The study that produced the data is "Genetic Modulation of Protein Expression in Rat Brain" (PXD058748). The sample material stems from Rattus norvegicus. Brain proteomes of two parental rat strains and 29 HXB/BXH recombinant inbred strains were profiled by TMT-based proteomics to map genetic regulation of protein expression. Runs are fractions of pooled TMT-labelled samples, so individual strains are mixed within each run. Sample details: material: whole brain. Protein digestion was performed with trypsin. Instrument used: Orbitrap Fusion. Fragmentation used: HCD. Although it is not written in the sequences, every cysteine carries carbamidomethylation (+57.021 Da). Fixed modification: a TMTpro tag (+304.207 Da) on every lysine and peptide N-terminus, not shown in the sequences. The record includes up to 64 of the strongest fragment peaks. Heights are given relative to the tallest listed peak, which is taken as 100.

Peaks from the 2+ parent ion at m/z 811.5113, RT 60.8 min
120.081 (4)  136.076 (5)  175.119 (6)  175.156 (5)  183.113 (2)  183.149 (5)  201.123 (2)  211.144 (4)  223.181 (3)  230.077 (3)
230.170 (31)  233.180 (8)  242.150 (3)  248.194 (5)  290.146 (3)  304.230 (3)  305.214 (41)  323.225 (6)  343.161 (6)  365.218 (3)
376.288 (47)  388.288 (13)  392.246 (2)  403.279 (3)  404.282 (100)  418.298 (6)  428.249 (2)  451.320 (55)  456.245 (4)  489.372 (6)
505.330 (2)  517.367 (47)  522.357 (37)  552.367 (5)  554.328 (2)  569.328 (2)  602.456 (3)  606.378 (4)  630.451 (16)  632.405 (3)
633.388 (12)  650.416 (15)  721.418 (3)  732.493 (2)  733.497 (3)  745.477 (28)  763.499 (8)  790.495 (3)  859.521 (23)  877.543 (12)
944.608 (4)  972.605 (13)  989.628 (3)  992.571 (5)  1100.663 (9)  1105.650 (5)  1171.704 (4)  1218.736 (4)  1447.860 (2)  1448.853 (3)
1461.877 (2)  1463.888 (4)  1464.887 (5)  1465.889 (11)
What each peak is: 230.077 int DN | 242.150 int LQ | 305.214 intact tag | 343.161 int LDN | 376.288 a1 | 404.282 b1 | 451.320 y1 | 456.245 int ILDN | 489.372 a2 | 505.330 y2-NH3 | 517.367 b2 | 522.357 y2 | 602.456 a3 | 630.451 b3 | 632.405 y3-H2O | 633.388 y3-NH3 | 650.416 y3 | 745.477 b4 | 763.499 y4 | 859.521 b5 | 877.543 y5 | 944.608 a6 | 972.605 b6 | 992.571 y6 | 1100.663 b7 | 1105.650 y7 | 1171.704 b8 | 1218.736 y8
Peptide call: VILDNLQAK - very high, 99%
Molecular formula: C61[13C]14H130N14[15N]4O20
Monoisotopic mass: 1621.0060 Da
Matched intensity: 75%
Protein: von Willebrand factor A domain-containing protein 8 (Vwa8, A0A0G2K3W1)
Protein's organism: Rattus norvegicus
Observed mass: 1621.008 Da
Order taken from the database: none